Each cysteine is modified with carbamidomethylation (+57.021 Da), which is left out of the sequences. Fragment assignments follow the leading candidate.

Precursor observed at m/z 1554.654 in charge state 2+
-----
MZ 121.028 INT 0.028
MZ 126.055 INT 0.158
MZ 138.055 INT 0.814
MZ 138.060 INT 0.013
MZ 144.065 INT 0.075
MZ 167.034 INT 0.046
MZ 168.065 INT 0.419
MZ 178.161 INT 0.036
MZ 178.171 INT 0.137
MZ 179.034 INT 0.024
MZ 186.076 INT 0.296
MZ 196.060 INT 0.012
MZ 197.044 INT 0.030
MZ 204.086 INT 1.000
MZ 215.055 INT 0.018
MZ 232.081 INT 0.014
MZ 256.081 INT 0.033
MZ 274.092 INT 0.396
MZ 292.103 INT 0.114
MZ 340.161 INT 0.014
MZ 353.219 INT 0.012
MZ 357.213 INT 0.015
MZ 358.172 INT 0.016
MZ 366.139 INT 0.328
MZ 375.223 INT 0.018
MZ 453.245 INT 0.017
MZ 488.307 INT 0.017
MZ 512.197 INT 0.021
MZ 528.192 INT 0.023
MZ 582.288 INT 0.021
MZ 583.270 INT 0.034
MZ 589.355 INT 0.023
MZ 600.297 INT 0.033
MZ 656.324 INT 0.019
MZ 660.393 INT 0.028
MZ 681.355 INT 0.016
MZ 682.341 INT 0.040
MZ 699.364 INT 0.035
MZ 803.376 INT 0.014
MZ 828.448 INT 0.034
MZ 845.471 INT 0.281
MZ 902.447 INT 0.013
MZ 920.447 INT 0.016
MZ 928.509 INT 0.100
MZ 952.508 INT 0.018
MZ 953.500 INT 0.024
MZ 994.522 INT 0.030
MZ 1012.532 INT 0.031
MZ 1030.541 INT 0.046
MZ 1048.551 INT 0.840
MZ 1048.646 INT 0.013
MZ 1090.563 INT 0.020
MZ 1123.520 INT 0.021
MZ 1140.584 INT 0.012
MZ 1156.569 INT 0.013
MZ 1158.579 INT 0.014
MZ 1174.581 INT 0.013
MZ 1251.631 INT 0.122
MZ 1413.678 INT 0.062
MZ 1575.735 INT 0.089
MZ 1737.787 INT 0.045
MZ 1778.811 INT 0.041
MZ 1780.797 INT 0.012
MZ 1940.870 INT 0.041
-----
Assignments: 138.055 -> HexNAc fragment | 144.065 -> HexNAc fragment | 168.065 -> HexNAc-2H2O | 186.076 -> HexNAc-H2O | 204.086 -> HexNAc | 274.092 -> NeuAc-H2O | 292.103 -> NeuAc | 340.161 -> b4-H2O | 357.213 -> y3-H2O | 358.172 -> b4 | 366.139 -> HexHexNAc | 375.223 -> y3 | 453.245 -> b5-H2O | 488.307 -> y4 | 512.197 -> HexHexNAcFuc | 528.192 -> Hex2HexNAc | 582.288 -> b6-H2O | 583.270 -> b6-NH3 | 589.355 -> y5 | 600.297 -> b6 | 660.393 -> y6 | 681.355 -> b7-H2O | 682.341 -> b7-NH3 | 699.364 -> b7 | 845.471 -> Y0 | 1048.551 -> Y1 | 1251.631 -> Y2 | 1413.678 -> Y3 | 1575.735 -> Y4 | 1737.787 -> Y5
Putative IDs:
1. AN(+2262.81)ATIEVK - 0.90
Formula: C123H206N16O75

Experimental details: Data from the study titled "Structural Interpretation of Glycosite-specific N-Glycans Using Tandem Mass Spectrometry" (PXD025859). Sample conditions: organism: Mus musculus; material: brain; treatment: untreated; extract: C18 desalting, MAX then HILIC glycopeptide enrichment. Enzyme used for proteolysis: trypsin. Instrument = Orbitrap Fusion Lumos; fragmentation = HCD.